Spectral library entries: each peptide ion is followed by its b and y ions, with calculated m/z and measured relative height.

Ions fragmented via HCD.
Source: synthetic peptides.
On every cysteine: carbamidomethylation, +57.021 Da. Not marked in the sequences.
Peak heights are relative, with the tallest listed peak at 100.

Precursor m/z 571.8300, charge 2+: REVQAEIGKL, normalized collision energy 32
132.102 2 y1
260.197 17 y2
286.151 2 b2
292.661 3 b5^2
317.218 19 y3
357.182 3 b6^2
385.219 4 b3
430.302 8 y4
442.235 1 b8^2
506.283 1 b9^2
513.278 10 b4
584.315 16 b5
713.358 100 b6
826.442 61 b7
883.463 70 b8
1011.558 5 b9

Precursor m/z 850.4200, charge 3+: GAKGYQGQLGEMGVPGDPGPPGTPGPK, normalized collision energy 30
244.166 1 y2
257.161 1 b3
301.187 1 y3
375.711 21 y8^2
398.240 19 y4
404.222 2 y9^2
452.748 32 y10^2
477.246 3 b5
499.287 2 y5
510.261 6 y11^2
545.270 2 b11^2
556.309 3 y6
587.299 71 y13^2
605.304 5 b6
610.790 1 b12^2
636.833 2 y14^2
639.301 4 b13^2
653.362 13 y7
662.326 5 b7
688.835 2 b14^2
750.414 27 y8
790.384 7 b8
807.436 13 y9
903.468 6 b9
904.489 100 y10
960.490 2 b10
1019.516 4 y11
1076.537 5 y12
1089.532 6 b11
1173.590 58 y13
1220.573 3 b12
1277.594 10 b13
1329.680 2 y15
1376.663 24 b14
1645.764 1 b17
1646.784 2 y18

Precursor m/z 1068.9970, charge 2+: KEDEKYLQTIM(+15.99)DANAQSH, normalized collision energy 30
156.077 87 y1
243.109 100 y2
258.145 8 b2
371.167 32 y3
373.172 38 b3
442.204 46 y4
502.214 25 b4
556.247 37 y5
627.284 76 y6
630.309 81 b5
742.311 33 y7
793.373 48 b6
818.393 6 y14^2
848.398 7 b14^2
882.915 20 y15^2
883.917 12 b15^2
889.347 41 y8
906.457 63 b7
940.428 19 y16^2
947.946 17 b16^2
991.462 25 b17^2
1002.431 21 y9
1004.949 20 y17^2
1034.515 64 b8
1103.479 51 y10
1135.563 22 b9
1231.537 17 y11
1248.647 31 b10
1344.621 23 y12
1395.682 5 b11
1507.685 10 y13
1510.709 5 b12

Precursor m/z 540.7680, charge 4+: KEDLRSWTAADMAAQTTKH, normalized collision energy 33
156.077 79 y1
243.637 2 y4^2
258.145 2 b2
284.172 7 y2
307.666 3 y5^2
343.185 7 y6^2
373.172 5 b3
378.704 3 y7^2
385.219 10 y3
444.224 3 y8^2
458.238 1 b7^2
486.267 22 y4
501.737 2 y9^2
508.762 5 b8^2
537.256 2 y10^2
544.280 10 b9^2
579.799 12 b10^2
596.633 2 y16^3
614.326 11 y5
637.312 100 b11^2
677.990 2 y18^3
685.363 17 y6
702.832 22 b12^2
738.351 14 b13^2
756.400 8 y7
773.870 2 b14^2
887.440 2 y8
888.423 2 b16^2
915.468 1 b7
1016.481 4 y18^2
1087.553 1 b9
1273.617 6 b11

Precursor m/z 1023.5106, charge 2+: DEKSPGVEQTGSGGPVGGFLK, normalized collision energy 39
147.113 50 y1
245.077 17 b2
260.197 45 y2
373.172 24 b3
407.265 15 y3
460.204 88 b4
464.287 31 y4
521.308 100 y5
614.278 7 b6
620.377 6 y6
667.341 12 y14^2
713.346 7 b7
717.429 53 y7
774.451 41 y8
831.472 44 y9
918.504 32 y10
975.526 48 y11
1076.573 41 y12
1204.632 9 y13
1333.675 17 y14
1586.817 18 y17

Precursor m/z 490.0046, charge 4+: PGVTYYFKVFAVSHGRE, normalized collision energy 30
148.060 18 y1
155.081 33 b2
249.625 40 y4^2
254.150 23 b3
293.141 33 y5^2
342.675 13 y6^2
355.198 17 b4
361.183 51 y3
378.193 12 y7^2
426.231 8 y11^3
451.728 37 y8^2
480.586 8 y12^3
498.242 57 y4
501.262 41 y9^2
518.261 23 b5
528.282 12 b9^2
534.940 11 y13^3
565.309 41 y10^2
568.623 35 y14^3
585.274 100 y5
601.646 9 y15^3
601.816 6 b10^2
620.653 31 y16^3
637.334 8 b11^2
638.844 32 y11^2
681.324 20 b6
684.342 32 y6
686.869 10 b12^2
720.375 46 y12^2
755.379 35 y7
801.907 17 y13^2
828.393 8 b7
852.431 37 y14^2
902.448 32 y8
1001.516 19 y9
1129.611 4 y10

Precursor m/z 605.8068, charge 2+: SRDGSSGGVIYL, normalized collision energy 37
132.102 8 y1
244.140 1 b2
295.165 43 y2
352.652 2 b8^2
359.167 2 b3
402.186 2 b9^2
503.221 2 b5
590.253 1 b6
647.274 2 b7
704.296 43 b8
803.364 100 b9
916.448 62 b10
1079.512 5 b11

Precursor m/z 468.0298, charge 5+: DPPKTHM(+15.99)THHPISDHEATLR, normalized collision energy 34
175.119 48 y1
213.087 12 b2
226.119 2 b6^3
275.130 7 b7^3
288.203 14 y2
363.698 34 y6^2
380.200 23 y10^3
389.251 41 y3
421.212 7 y7^2
425.886 11 y11^3
438.235 4 b4
460.288 100 y4
464.728 48 y8^2
471.573 4 y12^3
505.255 4 y13^3
521.270 29 y9^2
554.267 5 y14^3
569.796 84 y10^2
589.330 70 y5
599.953 5 y15^3
633.636 9 y16^3
638.326 9 y11^2
676.341 5 b6
726.389 23 y6
748.359 7 b13^2
830.897 4 y14^2
841.416 7 y7
928.448 29 y8
1041.532 5 y9
1138.585 11 y10

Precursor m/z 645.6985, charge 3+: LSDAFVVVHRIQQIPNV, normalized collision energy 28
201.123 30 b2
316.150 30 b3
387.187 20 b4
552.817 30 y9^2
602.352 30 y10^2
651.886 50 y11^2
701.420 80 y12^2
774.954 90 y13^2
810.473 40 y14^2
867.986 100 y15^2
911.502 80 y16^2
1104.627 10 y9

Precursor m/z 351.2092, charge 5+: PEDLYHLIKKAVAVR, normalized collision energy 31
173.116 2 y3^2
175.119 83 y1
227.103 18 b2
258.169 1 y5^2
274.187 100 y2
322.216 5 y6^2
342.130 90 b3
345.224 87 y3
378.172 19 b6^2
378.921 20 y10^3
386.264 10 y7^2
413.236 2 b10^3
433.275 9 y11^3
434.714 8 b7^2
436.915 3 b11^3
442.806 4 y8^2
444.293 24 y4
455.214 19 b4
470.970 1 y12^3
499.348 10 y9^2
515.330 42 y5
567.877 5 y10^2
618.277 7 b5
643.425 15 y6
649.409 1 y11^2
654.869 2 b11^2
755.336 6 b6
771.520 4 y7
868.420 3 b7
884.604 2 y8

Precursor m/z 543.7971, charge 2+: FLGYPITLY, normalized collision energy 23
182.081 100 y1
261.160 18 b2
295.165 35 y2
318.181 13 b3
396.213 11 y3
481.245 15 b4
578.297 5 b5
606.350 35 y5
691.381 16 b6
792.429 48 b7
826.435 4 y7
905.513 42 b8